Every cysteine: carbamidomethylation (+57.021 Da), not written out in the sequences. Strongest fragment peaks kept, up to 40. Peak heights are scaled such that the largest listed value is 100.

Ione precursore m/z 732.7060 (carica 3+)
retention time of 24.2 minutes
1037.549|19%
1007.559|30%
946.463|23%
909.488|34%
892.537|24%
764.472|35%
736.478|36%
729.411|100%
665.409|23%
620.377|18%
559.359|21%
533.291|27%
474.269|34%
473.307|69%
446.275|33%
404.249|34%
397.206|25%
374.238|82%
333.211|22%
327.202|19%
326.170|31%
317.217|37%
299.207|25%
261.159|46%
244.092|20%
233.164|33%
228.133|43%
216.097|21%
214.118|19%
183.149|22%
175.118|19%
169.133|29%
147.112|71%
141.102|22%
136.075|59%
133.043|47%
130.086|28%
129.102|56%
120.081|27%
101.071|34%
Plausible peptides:
- APLRVQVQDNEGCPVEASVK - 99%
Elemental formula: C92H154N28O32S
Share of listed intensity explained: 49%
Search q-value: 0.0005
Protein's organism: Equus caballus
Precursor neutral mass: 2195.096 Da
Stretches of unproven order: A1-Q6, N10-E11, G12-C13, P14-V15, S18-V19
Fragment assignments: 147.112 y_1+; 333.211 y_3+; 404.249 y_4+; 533.291 y_5+; 729.411 y_7+; 946.463 y_9+; 665.409 b_6+; 764.472 b_7+; 892.537 b_8+; 1007.559 b_9+; 129.102 y_1-H2O+; 130.086 y_1-NH3+; 141.102 a_2+; 736.478 a_7+; 326.170 int(PVE); 327.202 int(VQV); 397.206 int(PVEA); 101.071 imm(Q); 133.043 imm(C(cam))

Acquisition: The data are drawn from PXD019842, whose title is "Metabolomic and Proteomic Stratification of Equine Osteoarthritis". The sample was sourced from Equus caballus. Conditions of this sample: material: synovial fluid; extract: ProteoMiner depleted. Enzymatic digestion was performed using trypsin. Source instrument: Q Exactive.